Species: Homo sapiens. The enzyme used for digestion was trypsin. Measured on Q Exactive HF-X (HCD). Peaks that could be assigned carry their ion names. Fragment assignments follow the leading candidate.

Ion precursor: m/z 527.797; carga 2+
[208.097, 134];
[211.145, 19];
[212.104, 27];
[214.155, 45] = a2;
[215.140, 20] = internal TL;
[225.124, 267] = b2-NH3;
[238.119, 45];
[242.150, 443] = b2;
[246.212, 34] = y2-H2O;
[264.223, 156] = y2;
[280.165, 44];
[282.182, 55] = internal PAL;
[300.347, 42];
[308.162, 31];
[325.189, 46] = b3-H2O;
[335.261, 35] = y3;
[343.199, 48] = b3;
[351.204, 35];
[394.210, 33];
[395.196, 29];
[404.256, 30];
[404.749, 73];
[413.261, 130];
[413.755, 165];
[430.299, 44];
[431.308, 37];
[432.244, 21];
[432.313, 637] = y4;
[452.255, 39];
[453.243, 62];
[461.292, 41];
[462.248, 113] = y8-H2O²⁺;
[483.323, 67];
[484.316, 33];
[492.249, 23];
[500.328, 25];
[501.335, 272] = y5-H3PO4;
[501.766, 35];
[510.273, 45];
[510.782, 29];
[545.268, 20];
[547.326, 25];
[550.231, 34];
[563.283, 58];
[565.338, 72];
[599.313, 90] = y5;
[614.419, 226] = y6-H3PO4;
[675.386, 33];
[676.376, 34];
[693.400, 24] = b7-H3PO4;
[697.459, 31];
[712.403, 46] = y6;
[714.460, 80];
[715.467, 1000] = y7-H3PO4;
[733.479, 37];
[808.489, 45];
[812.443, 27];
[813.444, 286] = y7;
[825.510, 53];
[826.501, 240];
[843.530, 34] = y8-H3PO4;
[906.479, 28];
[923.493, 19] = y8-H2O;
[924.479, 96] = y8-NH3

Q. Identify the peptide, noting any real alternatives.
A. LQTLS(+79.97)PALK(+4.03)
Reliability: almost certain